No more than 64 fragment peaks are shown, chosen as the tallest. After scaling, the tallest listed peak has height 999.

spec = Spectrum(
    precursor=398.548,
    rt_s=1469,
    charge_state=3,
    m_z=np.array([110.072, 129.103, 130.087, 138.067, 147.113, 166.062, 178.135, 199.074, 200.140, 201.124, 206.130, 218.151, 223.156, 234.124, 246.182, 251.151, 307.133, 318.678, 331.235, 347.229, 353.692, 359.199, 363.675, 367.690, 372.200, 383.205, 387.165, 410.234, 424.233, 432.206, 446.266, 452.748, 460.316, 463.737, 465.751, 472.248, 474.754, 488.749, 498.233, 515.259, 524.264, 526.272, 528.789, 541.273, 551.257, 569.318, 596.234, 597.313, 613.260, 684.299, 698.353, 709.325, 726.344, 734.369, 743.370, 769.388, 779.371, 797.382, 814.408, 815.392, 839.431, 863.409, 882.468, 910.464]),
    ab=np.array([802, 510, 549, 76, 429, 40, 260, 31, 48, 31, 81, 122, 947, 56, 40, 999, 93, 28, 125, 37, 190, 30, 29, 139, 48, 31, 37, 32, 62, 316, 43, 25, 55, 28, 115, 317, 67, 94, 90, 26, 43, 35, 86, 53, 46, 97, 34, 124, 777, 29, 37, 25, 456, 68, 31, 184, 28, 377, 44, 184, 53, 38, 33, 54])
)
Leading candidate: HLPERDDLAK (99%)
Modified residues: none
Formula: C51H84N16O17
Theoretical neutral mass: 1192.6200 Da
Intensity explained: 70%
Bonds covered: 7 of 9
Species: Homo sapiens
Precursor neutral mass: 1192.622 Da
Order not fixed by the main ion series: P3-E4, R5-D6
Fragment annotation: y1 +K (147.113) | y2 +A (218.151) | y3 +L (331.235) | y4 +D (446.266) | y6^2 +RD (359.199) | y8^2 +PE (472.248) | y9^2 +L (528.789) | b2 +HL (251.151) | b7 (863.409) | b7^2 (432.206) | b8^2 +L (488.749) | b9^2 +A (524.264) | y1-H2O (129.103) | y1-NH3 (130.087) | y2-H2O (200.140) | y2-NH3 (201.124) | y8-NH3^2 (463.737) | b9-H2O^2 (515.259) | a2 (223.156) | int PER (383.205) | int RDD (387.165) | int PERD (498.233) | int PERDD (613.260) | int PERDDL (726.344) | imm H (110.072)

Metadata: The material is from Homo sapiens. Digestion protease: trypsin. Which fragmentation method? HCD.